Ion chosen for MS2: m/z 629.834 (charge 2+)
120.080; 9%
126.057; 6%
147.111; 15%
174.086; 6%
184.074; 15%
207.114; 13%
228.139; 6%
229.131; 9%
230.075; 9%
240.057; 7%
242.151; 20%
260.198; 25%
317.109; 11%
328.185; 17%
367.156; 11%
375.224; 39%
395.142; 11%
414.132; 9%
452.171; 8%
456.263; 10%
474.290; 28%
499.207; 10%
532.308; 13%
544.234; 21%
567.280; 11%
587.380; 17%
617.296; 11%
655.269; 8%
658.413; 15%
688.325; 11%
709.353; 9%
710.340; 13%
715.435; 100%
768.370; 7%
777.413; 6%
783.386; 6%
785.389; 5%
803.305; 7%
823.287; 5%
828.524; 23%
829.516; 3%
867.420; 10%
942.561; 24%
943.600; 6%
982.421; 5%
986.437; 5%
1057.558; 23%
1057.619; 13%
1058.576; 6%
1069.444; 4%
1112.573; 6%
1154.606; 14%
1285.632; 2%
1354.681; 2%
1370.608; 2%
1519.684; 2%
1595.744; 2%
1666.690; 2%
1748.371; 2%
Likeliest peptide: NSDNLGAIVDLK, high, 99%
Theoretical neutral mass: 1257.6565 Da
Cleavages seen: 9 of 11
Neutral mass: 1257.653 Da
Cleavage: one end was not made by the enzyme
Residues the ladder does not order: N1-D3
Peaks accounted for: y7 = 715.435, y3 = 375.224, y4 = 474.290, y2 = 260.198, y9 = 942.561, y8 = 828.524, b5 = 544.234, LGA internal = 242.151, IVD internal = 328.185, y5 = 587.380, y6 = 658.413, y1 = 147.111, b2-H2O = 184.074, b3 = 317.109, b9-NH3 = 867.420, DN internal = 230.075, b4-NH3 = 414.132, b7-NH3 = 655.269, a2 = 174.086, b11 = 1112.573, b8 = 785.389

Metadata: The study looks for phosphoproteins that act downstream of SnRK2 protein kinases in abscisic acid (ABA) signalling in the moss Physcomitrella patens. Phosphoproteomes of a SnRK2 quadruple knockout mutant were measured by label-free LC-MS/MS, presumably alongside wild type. Recorded for this sample: organism: Physcomitrella patens. Proteolysis was carried out with trypsin. Note that the instrument was TripleTOF 5600.